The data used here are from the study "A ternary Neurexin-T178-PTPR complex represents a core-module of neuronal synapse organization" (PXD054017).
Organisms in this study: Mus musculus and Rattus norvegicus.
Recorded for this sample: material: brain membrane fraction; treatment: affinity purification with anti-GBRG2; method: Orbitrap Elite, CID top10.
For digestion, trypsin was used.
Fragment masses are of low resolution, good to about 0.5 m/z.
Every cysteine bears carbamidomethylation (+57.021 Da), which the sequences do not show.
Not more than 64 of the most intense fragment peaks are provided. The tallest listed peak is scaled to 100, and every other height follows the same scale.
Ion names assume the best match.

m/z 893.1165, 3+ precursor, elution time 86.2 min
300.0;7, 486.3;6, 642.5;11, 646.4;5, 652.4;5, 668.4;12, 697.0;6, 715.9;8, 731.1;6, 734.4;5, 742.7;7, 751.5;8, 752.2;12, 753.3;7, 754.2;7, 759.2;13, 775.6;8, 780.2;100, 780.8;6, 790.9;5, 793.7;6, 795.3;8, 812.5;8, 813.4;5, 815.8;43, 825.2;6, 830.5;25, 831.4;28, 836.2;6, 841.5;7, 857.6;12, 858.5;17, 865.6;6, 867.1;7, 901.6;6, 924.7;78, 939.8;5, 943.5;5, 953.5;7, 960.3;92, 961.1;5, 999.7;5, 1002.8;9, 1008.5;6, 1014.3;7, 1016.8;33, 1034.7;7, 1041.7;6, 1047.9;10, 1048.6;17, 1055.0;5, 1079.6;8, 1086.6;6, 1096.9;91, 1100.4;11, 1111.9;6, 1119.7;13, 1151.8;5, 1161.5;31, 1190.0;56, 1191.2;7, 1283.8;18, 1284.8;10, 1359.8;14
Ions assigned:
1002.8 y8
1283.8 y11
642.5 y11++
751.5 y13++
780.2 y14++
815.8 y15++
924.7 y17++
960.3 y18++
1016.8 y19++
1096.9 y20++
1161.5 y21++
1190.0 y22++
831.4 y23+++
486.3 b5
646.4 b6
830.5 b8
901.6 b9
1048.6 b10
1119.7 b11
812.5 b8-H2O
813.4 b8-H2O M+1
1284.8 y11 M+1
Candidate: [+27.9949]-SALGECLAAFAGAFPIAFLETHLDK
How sure: 0.80
Alternative assignments: S[+27.9949]ALGECLAAFAGAFPIAFLETHLDK [0.05]
The peaks do not settle the modification site.
Observed mass: 2676.328 Da